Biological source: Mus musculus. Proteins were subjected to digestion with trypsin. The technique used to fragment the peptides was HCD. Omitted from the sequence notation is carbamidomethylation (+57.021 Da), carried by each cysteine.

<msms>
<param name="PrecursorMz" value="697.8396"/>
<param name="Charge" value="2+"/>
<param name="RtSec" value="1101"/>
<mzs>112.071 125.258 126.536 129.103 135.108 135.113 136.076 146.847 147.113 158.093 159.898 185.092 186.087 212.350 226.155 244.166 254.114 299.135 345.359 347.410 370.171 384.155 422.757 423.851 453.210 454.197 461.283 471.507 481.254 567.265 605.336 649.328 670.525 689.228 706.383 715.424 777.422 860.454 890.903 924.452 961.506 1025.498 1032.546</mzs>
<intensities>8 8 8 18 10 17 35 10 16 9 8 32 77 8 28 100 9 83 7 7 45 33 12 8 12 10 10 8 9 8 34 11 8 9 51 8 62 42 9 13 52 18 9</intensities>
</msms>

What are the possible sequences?
1. (+42.01)-AANATM(+15.99)ATSGSARK [99%]

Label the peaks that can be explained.
b3+ at 299.135; y8+ at 777.422; y10-CH4SO+ at 961.506; y7+ at 706.383; b4+ at 370.171; y9-CH4SO+ at 860.454; y6+ at 605.336; b2+ at 185.092; y10+ at 1025.498; y1-H2O+ at 129.103; y1+ at 147.113; y9+ at 924.452; b5-H2O+ at 453.210; y4+ at 461.283; b5-NH3+ at 454.197; y11-CH4SO+ at 1032.546